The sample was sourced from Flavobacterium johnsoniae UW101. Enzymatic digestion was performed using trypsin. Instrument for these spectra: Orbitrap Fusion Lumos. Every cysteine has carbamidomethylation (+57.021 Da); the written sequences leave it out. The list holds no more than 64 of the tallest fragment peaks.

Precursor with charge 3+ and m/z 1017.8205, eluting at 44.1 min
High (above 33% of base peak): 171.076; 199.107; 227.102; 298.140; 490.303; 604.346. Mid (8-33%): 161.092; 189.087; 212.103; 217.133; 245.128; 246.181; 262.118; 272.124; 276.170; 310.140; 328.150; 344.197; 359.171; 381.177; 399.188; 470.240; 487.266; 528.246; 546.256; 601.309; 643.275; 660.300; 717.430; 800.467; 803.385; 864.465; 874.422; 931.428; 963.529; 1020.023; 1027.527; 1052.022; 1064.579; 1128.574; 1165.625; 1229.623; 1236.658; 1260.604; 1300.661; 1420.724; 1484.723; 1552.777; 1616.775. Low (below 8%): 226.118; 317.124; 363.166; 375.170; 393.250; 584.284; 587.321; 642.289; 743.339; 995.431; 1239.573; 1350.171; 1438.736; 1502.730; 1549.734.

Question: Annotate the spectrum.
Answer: y(2) 246.181, y(3) 393.250, y(4) 490.303, y(5) 604.346, y(6) 717.430, y(7) 864.465, y(8) 1027.527, y(9) 1128.574, y(10) 1229.623, y(11) 1300.661, y(12) 1502.730, y(13) 1616.775, y(17)(2+) 1052.022, b(2) 189.087, b(14) 1549.734, y(5)-17 587.321, y(7)-64 800.467, y(8)-64 963.529, y(9)-64 1064.579, y(10)-64 1165.625, y(11)-64 1236.658, y(12)-64 1438.736, y(12)-18 1484.723, y(13)-64 1552.777, y(17)-64(2+) 1020.023, b(2)-18 171.076, b(3)-18 272.124, a(2) 161.092, PEA internal 298.140, TPE-18 internal 310.140, TPE internal 328.150, PFV internal 344.197, FNP internal 359.171, TFN internal 363.166, M(+15.99)IN internal 375.170, TPEA internal 399.188, PNFK internal 487.266, PEATF internal 546.256, PNFKN internal 601.309, PEATFN internal 660.300, PNFKNW(+15.99) internal 803.385

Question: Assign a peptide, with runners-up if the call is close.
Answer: TSTPEATFNPNFKNW(+15.99)ATTYM(+15.99)INPFVK
Probability correct: 0.90

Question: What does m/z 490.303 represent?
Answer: m/z 490.303 is labelled y(4), which refers to the last 4 residues (PFVK), charge 1+.